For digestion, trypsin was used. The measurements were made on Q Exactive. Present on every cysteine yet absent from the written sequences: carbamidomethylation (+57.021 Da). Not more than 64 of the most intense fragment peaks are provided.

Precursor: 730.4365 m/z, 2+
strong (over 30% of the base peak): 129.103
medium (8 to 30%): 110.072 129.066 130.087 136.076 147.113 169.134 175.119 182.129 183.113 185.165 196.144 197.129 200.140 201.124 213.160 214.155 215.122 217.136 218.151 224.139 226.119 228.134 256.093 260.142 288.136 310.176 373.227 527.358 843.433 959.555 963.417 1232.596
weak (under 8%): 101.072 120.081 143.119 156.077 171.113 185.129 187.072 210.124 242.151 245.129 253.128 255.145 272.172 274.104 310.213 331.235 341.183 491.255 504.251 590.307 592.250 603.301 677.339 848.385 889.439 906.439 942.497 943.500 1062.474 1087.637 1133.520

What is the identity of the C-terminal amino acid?
It is lysine (K).

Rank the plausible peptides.
KIMKPFSTPVLAK - confident

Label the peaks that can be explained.
y1 at 147.113; y2 at 218.151; y3 at 331.235; y5 at 527.358; y9 at 959.555; y10 at 1087.637; b3 at 373.227; y1-H2O at 129.103; y1-NH3 at 130.087; y2-H2O at 200.140; y2-NH3 at 201.124; imm. F at 120.081

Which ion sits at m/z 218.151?
m/z 218.151: y2, the last 2 residues (AK), charge 1+.

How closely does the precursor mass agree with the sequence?
Against the calculated m/z of 730.4389, the error is -3.3 ppm.

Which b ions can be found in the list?
b3.